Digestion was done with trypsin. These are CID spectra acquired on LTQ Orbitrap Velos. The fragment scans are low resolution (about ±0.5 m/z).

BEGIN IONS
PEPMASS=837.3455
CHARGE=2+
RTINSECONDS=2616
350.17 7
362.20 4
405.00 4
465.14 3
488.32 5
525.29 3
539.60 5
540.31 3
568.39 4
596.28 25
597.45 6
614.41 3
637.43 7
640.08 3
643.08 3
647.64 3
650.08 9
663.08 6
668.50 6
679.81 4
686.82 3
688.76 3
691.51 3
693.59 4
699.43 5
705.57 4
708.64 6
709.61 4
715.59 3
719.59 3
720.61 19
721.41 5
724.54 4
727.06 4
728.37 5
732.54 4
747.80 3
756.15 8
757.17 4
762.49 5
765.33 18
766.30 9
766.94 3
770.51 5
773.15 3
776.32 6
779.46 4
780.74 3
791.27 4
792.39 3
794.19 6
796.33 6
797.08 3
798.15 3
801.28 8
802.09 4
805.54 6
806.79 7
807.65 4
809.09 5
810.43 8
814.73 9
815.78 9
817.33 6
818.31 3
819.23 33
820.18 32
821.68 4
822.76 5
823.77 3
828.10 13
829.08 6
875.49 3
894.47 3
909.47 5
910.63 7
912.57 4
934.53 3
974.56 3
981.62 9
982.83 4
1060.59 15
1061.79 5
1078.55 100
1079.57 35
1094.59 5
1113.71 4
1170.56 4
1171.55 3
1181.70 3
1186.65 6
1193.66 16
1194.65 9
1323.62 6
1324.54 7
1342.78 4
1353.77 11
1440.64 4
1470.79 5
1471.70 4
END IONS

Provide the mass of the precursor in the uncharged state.
1672.676 Da, which is the difference m/z − 1.00728 multiplied by 2.

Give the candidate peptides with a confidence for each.
YADMDPSEGGYHFGK
ID confidence: 0.99
Close rivals: none found

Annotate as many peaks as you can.
1078.55 = y10+ | 1079.57 = y10+ iso1 | 596.28 = b5+ | 720.61 = y13++ | 765.33 = y7+ | 1193.66 = y11+ | 1060.59 = y10-H2O+ | 828.10 = parent-H2O++ | 1194.65 = y11+ iso1 | 981.62 = y9+ | 766.30 = y7+ iso1 | 350.17 = b3+ | 1324.54 = y12+ | 1323.62 = b12+ | 909.47 = b8+ | 488.32 = y4+ | 894.47 = y8+

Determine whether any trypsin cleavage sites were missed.
The peptide contains none.

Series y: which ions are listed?
y4, y7, y8, y9, y10, y11, y12 and y13.